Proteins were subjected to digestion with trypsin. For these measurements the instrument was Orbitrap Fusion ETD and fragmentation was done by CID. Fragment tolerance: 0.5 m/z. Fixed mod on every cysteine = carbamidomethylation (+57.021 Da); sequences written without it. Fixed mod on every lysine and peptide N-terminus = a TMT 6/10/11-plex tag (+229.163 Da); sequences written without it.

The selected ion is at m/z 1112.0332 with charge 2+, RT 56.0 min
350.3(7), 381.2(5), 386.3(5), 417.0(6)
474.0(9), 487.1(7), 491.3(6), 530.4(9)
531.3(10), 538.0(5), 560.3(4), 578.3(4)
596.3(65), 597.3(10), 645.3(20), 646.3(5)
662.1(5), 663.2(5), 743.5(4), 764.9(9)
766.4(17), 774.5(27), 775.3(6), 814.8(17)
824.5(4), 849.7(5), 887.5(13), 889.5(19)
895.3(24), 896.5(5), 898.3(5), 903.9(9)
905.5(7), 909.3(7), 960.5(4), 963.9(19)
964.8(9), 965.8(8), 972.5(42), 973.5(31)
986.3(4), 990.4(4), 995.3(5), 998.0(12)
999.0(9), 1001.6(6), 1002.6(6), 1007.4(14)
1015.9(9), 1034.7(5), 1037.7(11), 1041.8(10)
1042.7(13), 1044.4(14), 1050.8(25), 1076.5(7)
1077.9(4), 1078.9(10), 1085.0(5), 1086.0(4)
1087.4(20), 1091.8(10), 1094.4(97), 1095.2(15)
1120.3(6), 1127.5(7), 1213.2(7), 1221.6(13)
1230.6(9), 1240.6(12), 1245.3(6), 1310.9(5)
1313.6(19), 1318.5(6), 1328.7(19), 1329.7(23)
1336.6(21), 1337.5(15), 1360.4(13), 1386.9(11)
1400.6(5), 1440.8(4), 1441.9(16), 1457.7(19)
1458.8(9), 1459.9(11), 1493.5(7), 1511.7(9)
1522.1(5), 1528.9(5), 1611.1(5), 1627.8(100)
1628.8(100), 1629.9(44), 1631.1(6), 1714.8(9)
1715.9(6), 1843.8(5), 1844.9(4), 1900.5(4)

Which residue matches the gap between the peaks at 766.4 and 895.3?
The gap comes to 128.9. The residue that fits is glutamate (E), residue mass 129.0.

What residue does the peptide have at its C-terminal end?
The residue is serine (S).

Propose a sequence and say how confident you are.
1) NSVDELNNNVEAVSQTSSS [99%]

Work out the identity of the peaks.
{"1627.8": "b13", "1628.8": "b13 isotope", "596.3": "y6", "774.5": "b5", "895.3": "y9", "1336.6": "y13", "645.3": "b4", "1328.7": "b10", "1457.7": "b11", "766.4": "y8", "1337.5": "y13 isotope", "887.5": "b6", "597.3": "y6 isotope", "1511.7": "b12-NH3", "530.4": "b3", "1458.8": "b11 isotope", "1714.8": "b14", "1001.6": "b7", "775.3": "b5 isotope", "491.3": "y5-H2O", "1715.9": "b14 isotope", "381.2": "y4", "896.5": "y9 isotope", "646.3": "b4 isotope", "1440.8": "b11-NH3", "578.3": "y6-H2O"}

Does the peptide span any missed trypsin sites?
Missed sites: 0.

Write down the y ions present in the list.
y4, y6, y8, y9 and y13.

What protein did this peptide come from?
Fibrinogen beta chain (FGB, P02675), residues 125 to 143.

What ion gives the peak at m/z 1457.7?
m/z 1457.7 represents b11, namely the first 11 residues (NSVDELNNNVE), charge 1+.